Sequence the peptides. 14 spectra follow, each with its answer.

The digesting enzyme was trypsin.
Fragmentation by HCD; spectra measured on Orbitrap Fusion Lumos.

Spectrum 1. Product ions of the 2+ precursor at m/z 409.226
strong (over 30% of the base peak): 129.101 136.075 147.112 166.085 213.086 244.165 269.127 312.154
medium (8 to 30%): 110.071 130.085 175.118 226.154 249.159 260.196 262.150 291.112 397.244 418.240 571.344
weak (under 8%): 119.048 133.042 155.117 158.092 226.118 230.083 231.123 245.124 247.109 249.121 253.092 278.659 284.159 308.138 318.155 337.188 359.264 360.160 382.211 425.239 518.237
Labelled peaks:
147.112 y1
260.196 y2
359.264 y3
571.344 y5
247.109 b2
129.101 y1-H2O
130.085 y1-NH3
Ranking:
- VM[Oxidation]PDVIK (0.90)
Intensity explained: 22%

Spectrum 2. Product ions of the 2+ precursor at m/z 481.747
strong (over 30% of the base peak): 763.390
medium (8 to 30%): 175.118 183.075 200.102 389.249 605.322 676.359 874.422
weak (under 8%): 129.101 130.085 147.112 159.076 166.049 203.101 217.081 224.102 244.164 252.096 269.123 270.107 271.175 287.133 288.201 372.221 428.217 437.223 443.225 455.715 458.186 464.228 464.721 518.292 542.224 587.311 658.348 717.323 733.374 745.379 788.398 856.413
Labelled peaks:
175.118 y1
288.201 y2
389.249 y3
518.292 y4
605.322 y5
676.359 y6
763.390 y7
200.102 b2
287.133 b3
271.175 y2-NH3
372.221 y3-NH3
587.311 y5-H2O
658.348 y6-H2O
745.379 y7-H2O
874.422 y8-NH3
437.223 y8-H2O++
183.075 b2-NH3
269.123 b3-H2O
270.107 b3-NH3
159.076 internal SA
217.081 internal SE
Ranking:
- AQSASETIR (0.99)
Intensity explained: 84%

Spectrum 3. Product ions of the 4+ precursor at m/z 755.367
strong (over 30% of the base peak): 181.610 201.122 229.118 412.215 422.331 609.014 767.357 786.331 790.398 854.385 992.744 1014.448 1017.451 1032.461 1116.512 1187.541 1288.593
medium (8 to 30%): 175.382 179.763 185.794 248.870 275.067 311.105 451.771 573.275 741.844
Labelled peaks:
767.357 y7
854.385 y8
1017.451 y9
1116.512 y10
1187.541 y11
1288.593 y12
229.118 b2
1032.461 b9
1014.448 b9-H2O
201.122 a2
Ranking:
- DLLTQC[Carbamidomethyl]EATIASAVSAVTAVYSTETAM[Oxidation]AK (0.90)
Intensity explained: 54%

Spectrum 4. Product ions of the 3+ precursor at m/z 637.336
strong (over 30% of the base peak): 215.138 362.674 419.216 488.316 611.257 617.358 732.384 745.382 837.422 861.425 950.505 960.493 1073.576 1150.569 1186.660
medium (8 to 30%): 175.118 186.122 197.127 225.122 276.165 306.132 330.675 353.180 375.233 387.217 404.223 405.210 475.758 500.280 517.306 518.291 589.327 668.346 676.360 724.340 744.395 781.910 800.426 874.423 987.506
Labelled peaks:
175.118 y1
276.165 y2
375.233 y3
488.316 y4
617.358 y5
732.384 y6
861.425 y7
960.493 y8
1073.576 y9
1186.660 y10
611.257 b5
306.132 b5++
724.340 b6
362.674 b6++
837.422 b7
419.216 b7++
950.505 b8
475.758 b8++
Ranking:
- M[Oxidation]QTPHILIVEDELVTR (0.99)
Intensity explained: 60%

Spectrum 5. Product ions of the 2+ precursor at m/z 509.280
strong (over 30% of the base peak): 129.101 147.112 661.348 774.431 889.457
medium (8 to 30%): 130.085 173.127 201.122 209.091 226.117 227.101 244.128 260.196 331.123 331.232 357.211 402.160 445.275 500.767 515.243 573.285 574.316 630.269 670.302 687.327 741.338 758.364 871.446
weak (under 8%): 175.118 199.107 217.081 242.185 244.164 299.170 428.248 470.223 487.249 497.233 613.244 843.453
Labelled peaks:
147.112 y1
260.196 y2
331.232 y3
445.275 y4
574.316 y5
661.348 y6
774.431 y7
889.457 y8
244.128 b2
357.211 b3
573.285 b5
687.327 b6
758.364 b7
871.446 b8
129.101 y1-H2O
130.085 y1-NH3
242.185 y2-H2O
428.248 y4-NH3
226.117 b2-H2O
227.101 b2-NH3
670.302 b6-NH3
741.338 b7-NH3
843.453 a8
500.767 prec-NH3++
173.127 internal IS-CO
201.122 internal IS
217.081 internal SE
299.170 internal NAL
331.123 internal SEN
402.160 internal SENA
Ranking:
- KDISENALK (0.99)
Intensity explained: 89%

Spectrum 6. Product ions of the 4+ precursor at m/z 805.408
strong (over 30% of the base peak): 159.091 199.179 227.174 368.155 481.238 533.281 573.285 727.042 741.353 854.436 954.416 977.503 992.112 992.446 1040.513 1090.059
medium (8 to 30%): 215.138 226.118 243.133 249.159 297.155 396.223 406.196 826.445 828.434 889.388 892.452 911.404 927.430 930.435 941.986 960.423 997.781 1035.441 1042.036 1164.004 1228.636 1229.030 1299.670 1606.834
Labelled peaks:
573.285 y5
930.435 y8
1228.636 y11
1299.670 y12
892.452 y16++
941.986 y17++
977.503 y18++
1090.059 y20++
727.042 y20+++
368.155 b3
481.238 b4
741.353 b6
854.436 b7
1040.513 b8
826.445 a7
215.138 internal EI-CO
226.118 internal PQ
243.133 internal EI
297.155 internal PQA
396.223 internal PQAV
159.091 Imm-W
Ranking:
- THEIPYIWPQAVEQQVAGLKEEVPEEAK (0.90)
Intensity explained: 56%

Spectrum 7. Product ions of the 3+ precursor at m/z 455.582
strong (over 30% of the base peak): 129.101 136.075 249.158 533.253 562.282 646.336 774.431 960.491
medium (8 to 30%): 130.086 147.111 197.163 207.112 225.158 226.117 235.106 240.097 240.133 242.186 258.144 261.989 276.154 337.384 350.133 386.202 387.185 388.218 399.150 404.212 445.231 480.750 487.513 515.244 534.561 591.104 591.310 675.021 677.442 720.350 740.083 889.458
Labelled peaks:
147.111 y1
276.154 y2
404.212 y3
533.253 y4
646.336 y5
774.431 y6
889.458 y7
445.231 y7++
960.491 y8
480.750 y8++
562.282 y9++
242.186 b2
591.310 b5
129.101 y1-H2O
130.086 y1-NH3
258.144 y2-H2O
386.202 y3-H2O
387.185 y3-NH3
515.244 y4-H2O
225.158 b2-NH3
388.218 b3-NH3
207.112 internal YA-CO
235.106 internal YA
350.133 internal YAD
136.075 Imm-Y
Ranking:
- KIYADKLEQEK (0.99)
Intensity explained: 77%

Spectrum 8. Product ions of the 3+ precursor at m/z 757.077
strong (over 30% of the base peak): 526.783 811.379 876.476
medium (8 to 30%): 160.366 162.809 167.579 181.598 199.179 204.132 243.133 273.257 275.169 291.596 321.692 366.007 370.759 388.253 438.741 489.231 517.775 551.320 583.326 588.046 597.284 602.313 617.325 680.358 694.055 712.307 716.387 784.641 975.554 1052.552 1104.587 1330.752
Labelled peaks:
204.132 y2
275.169 y3
388.253 y4
551.320 y5
680.358 y6
876.476 y8
438.741 y8++
975.554 y9
1104.587 y10
1330.752 y12
597.284 b5
712.307 b6
811.379 b7
1052.552 b9
526.783 b9++
583.326 b10++
517.775 b9-H2O++
243.133 internal LE
489.231 internal PVEY
602.313 internal PVEYI
Ranking:
- [Gln->pyro-Glu]-QLEKDDVKLIEVPVEYIAGK (0.99)
Intensity explained: 72%

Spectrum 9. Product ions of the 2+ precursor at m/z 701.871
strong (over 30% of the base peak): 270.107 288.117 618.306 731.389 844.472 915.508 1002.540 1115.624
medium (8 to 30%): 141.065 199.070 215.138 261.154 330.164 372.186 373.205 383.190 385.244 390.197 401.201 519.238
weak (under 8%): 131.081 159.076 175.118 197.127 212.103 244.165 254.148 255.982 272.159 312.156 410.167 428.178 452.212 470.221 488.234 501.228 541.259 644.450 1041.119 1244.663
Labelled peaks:
261.154 y3
390.197 y4
519.238 y5
618.306 y6
731.389 y7
844.472 y8
915.508 y9
1002.540 y10
1115.624 y11
1244.663 y12
159.076 b2
288.117 b3
401.201 b4
488.234 b5
372.186 y4-H2O
501.228 y5-H2O
141.065 b2-H2O
270.107 b3-H2O
383.190 b4-H2O
470.221 b5-H2O
541.259 b6-H2O
131.081 a2
373.205 a4
254.148 internal ISA-H2O
272.159 internal ISA
312.156 internal SEI-H2O
330.164 internal SEI
385.244 internal ISAL
Ranking:
- ASEISALIVEEGGK (0.99)
Intensity explained: 88%

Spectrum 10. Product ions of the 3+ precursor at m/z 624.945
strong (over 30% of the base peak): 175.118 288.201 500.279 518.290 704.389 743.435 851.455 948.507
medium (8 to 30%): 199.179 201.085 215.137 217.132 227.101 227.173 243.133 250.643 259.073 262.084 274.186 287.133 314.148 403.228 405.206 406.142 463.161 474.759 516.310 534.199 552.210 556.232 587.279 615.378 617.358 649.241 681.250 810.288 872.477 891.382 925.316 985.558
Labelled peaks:
175.118 y1
405.206 y3
518.290 y4
617.358 y5
704.389 y6
851.455 y7
948.507 y8
474.759 y8++
552.210 b5
681.250 b6
810.288 b7
925.316 b8
287.133 y2-NH3
500.279 y4-H2O
250.643 y4-H2O++
259.073 b2-H2O
406.142 b3-H2O
463.161 b4-H2O
534.199 b5-H2O
201.085 internal AE
215.137 internal LT
Ranking:
- EM[Oxidation]FGAEEDPFSVLTER (0.99)
Intensity explained: 59%

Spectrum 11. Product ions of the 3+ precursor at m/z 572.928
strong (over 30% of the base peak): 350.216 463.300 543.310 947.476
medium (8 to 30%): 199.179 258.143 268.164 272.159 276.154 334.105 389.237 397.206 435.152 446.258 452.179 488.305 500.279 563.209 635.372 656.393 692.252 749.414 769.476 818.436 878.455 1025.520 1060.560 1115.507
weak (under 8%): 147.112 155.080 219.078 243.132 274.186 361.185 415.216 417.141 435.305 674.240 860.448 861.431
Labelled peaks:
147.112 y1
276.154 y2
389.237 y3
488.305 y4
635.372 y5
749.414 y6
878.455 y7
1025.520 y8
219.078 b2
334.105 b3
435.152 b4
563.209 b5
692.252 b6
258.143 y2-H2O
860.448 y7-H2O
861.431 y7-NH3
155.080 b2-CH4SO
417.141 b4-H2O
674.240 b6-H2O
361.185 internal NFV
Ranking:
- M[Oxidation]ADTQEFENFVLEK (0.99)
Intensity explained: 34%

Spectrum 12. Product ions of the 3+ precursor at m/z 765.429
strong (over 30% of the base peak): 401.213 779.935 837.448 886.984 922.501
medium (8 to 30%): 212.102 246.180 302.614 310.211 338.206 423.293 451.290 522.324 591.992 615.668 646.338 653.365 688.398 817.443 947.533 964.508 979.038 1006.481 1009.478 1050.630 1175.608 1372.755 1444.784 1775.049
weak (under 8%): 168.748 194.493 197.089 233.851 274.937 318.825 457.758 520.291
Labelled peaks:
401.213 y3
779.935 y13++
837.448 y14++
886.984 y15++
922.501 y16++
979.038 y17++
338.206 b3
451.290 b4
522.324 b5
947.533 b17++
310.211 a3
423.293 a4
Ranking:
- [Gln->pyro-Glu]-QLIIAVDHLDRPVIVLDPER (0.90)
Intensity explained: 56%

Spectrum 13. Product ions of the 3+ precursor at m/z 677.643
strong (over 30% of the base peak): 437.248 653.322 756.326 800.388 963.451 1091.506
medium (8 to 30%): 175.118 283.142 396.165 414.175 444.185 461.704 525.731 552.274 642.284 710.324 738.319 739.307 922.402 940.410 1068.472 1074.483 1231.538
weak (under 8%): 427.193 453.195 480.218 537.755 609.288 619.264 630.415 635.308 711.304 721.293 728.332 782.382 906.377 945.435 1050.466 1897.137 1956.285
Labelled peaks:
175.118 y1
437.248 y3
552.274 y4
653.322 y5
800.388 y6
963.451 y7
1091.506 y8
414.175 b3
642.284 b5
756.326 b6
427.193 b7++
940.410 b8
1068.472 b9
1231.538 b10
635.308 y5-H2O
782.382 y6-H2O
945.435 y7-H2O
1074.483 y8-NH3
396.165 b3-H2O
738.319 b6-H2O
922.402 b8-H2O
461.704 b8-H2O++
1050.466 b9-H2O
525.731 b9-H2O++
728.332 a6
480.218 internal HLDN
Ranking:
- EFHLDNPSQYFTDYVR (0.99)
Intensity explained: 86%

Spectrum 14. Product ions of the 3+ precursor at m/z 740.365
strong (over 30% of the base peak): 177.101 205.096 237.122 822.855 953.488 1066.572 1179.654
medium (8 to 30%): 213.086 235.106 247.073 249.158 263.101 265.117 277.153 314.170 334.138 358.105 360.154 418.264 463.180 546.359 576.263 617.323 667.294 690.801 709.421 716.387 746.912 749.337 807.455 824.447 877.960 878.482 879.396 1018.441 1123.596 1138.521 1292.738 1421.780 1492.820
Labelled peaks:
418.264 y4
546.359 y5
709.421 y6
824.447 y7
953.488 y8
1066.572 y9
1179.654 y10
1292.738 y11
1421.780 y12
1492.820 y13
746.912 y13++
877.960 y15++
205.096 b2
334.138 b3
177.101 a2
235.106 internal DF-CO
247.073 internal MD
263.101 internal DF
314.170 internal AEL
463.180 internal DFAE
Ranking:
- GFEMDFAELLLEDYKASLK (0.99)
Intensity explained: 61%